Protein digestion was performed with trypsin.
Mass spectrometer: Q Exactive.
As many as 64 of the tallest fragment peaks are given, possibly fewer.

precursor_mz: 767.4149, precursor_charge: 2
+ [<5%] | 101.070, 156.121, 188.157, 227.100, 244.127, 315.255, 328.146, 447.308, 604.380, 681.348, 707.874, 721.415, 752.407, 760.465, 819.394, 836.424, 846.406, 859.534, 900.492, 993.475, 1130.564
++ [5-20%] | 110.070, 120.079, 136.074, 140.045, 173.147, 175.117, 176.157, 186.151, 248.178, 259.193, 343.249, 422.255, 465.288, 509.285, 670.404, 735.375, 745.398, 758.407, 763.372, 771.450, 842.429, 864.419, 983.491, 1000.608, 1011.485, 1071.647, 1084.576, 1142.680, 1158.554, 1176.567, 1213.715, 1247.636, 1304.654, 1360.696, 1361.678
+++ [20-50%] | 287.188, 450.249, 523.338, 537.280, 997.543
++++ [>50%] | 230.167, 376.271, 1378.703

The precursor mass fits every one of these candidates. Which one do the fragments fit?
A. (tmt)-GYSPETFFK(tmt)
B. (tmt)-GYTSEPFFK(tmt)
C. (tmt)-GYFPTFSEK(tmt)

A. Count the b and y ions that match: 15 for A, 10 for B and 6 for C.

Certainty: 99%
Peak labels: 120.079 -> immonium F; 136.074 -> immonium Y; 227.100 -> PE internal; 230.167 -> intact tag; 259.193 -> a1+; 287.188 -> b1+; 328.146 -> PET internal; 376.271 -> y1+; 422.255 -> a2+; 450.249 -> b2+; 509.285 -> a3+; 523.338 -> y2+; 537.280 -> b3+; 670.404 -> y3+; 735.375 -> a5+; 758.407 -> p-H2O++; 763.372 -> b5+; 771.450 -> y4+; 836.424 -> a6+; 846.406 -> b6-H2O+; 864.419 -> b6+; 900.492 -> y5+; 983.491 -> a7+; 993.475 -> b7-H2O+; 997.543 -> y6+; 1011.485 -> b7+; 1084.576 -> y7+; 1130.564 -> a8+; 1158.554 -> b8+; 1247.636 -> y8+